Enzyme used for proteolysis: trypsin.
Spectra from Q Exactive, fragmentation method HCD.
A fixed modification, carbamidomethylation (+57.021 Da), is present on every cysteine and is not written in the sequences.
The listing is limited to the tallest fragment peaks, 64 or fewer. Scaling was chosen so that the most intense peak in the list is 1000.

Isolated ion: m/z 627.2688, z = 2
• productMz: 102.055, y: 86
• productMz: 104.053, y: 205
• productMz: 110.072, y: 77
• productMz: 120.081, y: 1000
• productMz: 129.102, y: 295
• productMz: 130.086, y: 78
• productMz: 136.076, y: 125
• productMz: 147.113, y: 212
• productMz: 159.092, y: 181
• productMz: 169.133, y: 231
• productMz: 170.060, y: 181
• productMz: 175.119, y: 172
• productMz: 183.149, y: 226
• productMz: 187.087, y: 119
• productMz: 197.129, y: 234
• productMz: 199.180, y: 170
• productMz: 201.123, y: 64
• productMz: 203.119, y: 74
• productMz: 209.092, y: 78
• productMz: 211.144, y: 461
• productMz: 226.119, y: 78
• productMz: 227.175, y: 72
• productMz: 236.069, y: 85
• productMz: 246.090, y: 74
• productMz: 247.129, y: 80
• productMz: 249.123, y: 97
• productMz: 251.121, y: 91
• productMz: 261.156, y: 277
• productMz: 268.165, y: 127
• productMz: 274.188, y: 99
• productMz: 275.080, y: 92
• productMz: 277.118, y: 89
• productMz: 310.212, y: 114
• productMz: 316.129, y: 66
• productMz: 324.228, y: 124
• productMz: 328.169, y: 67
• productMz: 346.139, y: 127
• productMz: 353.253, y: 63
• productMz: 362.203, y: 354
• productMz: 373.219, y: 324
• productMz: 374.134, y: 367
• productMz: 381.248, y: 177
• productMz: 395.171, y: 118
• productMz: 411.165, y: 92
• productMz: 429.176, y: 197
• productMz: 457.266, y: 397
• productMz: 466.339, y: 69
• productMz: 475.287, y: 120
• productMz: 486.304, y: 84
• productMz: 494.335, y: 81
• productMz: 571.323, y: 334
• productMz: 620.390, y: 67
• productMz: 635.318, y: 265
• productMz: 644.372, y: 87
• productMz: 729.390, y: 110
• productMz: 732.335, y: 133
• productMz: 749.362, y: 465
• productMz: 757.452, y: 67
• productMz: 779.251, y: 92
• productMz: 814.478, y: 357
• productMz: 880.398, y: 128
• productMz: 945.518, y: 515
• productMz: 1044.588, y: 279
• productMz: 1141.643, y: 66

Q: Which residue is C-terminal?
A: The residue is lysine (K).

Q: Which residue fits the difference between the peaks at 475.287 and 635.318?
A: A difference of 160.031 is observed; it matches cysteine (C) with carbamidomethylation, residue mass 160.031.

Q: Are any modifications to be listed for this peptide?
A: Yes, modified as follows: cyclisation to pyroglutamate on the N-terminus.

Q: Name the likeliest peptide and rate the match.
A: [Gln->pyro-Glu]-QDFMNCLTNK
Conf.: very high, 99%
Other candidates: none close

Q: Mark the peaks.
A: imm(M) = 104.053, imm(F) = 120.081, y1-H2O = 129.102, y1-NH3 = 130.086, y1 = 147.113, y2 = 261.156, a3 = 346.139, y3 = 362.203, b3 = 374.134, y4 = 475.287, y5 = 635.318, y6-NH3 = 732.335, y6 = 749.362, b6 = 779.251, y7 = 880.398
Likely also present: LPVMGLQLEVR (2+), giving y1 = 175.119, b2 = 211.144, y2 = 274.188, b3 = 310.212, y5 = 644.372, y6 = 757.452, y7 = 814.478, y8 = 945.518, y9 = 1044.588, y10 = 1141.643